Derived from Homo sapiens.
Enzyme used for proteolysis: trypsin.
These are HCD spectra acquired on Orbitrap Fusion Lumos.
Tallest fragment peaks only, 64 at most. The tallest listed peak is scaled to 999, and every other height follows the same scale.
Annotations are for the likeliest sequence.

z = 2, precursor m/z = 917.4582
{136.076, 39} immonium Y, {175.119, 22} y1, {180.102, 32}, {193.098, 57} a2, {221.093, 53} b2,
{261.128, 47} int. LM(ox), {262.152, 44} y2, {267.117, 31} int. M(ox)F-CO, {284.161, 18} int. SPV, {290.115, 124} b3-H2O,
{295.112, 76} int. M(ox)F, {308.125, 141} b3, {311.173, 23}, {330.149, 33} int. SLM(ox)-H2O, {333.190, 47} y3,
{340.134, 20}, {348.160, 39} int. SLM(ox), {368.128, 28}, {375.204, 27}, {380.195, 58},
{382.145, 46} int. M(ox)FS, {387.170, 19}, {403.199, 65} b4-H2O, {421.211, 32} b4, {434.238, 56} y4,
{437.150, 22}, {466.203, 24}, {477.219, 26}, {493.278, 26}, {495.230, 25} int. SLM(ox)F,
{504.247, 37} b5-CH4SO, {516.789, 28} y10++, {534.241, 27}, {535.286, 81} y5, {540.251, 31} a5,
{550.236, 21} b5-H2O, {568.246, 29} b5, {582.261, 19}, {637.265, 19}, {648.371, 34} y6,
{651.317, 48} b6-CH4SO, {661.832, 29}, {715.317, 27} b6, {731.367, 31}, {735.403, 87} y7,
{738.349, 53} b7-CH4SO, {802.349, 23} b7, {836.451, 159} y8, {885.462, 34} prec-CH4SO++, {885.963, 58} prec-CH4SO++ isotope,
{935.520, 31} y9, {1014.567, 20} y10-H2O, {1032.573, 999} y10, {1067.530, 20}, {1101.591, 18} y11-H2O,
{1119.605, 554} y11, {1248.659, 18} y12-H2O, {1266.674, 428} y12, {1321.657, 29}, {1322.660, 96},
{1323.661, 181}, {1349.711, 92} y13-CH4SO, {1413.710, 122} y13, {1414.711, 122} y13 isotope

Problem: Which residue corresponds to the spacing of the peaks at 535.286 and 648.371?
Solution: The observed gap, 113.085, agrees with the residue mass of leucine or isoleucine (L/I), 113.084.

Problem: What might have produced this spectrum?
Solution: GYSLM(ox)FSPVTSLTTASR (99%)

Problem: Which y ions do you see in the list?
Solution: y1, y2, y3, y4, y5, y6, y7, y8, y9, y10, y11, y12 and y13.